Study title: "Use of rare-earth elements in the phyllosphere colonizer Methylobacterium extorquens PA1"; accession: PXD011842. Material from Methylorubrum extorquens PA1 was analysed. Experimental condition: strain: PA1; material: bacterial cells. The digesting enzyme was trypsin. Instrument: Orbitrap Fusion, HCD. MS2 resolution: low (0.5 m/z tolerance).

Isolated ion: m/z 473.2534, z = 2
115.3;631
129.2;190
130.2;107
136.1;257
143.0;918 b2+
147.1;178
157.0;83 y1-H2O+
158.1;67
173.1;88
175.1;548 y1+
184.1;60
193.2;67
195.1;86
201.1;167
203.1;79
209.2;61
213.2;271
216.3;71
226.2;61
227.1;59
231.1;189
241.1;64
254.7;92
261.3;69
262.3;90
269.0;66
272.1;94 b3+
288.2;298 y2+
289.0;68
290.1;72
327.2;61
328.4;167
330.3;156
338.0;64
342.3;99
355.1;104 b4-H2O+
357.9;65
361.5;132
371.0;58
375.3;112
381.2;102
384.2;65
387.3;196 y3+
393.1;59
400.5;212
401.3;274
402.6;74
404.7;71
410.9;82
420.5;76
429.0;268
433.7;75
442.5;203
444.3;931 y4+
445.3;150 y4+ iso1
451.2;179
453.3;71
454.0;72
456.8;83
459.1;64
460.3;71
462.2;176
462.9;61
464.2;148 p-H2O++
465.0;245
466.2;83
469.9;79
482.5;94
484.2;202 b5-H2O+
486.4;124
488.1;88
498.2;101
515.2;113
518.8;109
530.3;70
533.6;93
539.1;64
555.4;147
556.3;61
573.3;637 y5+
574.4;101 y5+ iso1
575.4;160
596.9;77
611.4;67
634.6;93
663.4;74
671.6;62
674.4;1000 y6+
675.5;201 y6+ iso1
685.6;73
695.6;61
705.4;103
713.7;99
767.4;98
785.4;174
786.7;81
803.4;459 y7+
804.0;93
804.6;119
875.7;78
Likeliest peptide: AAETEGVLR
Confidence: 99%
Modifications: none
Calculated mass: 944.4927 Da
Explained intensity: 39%
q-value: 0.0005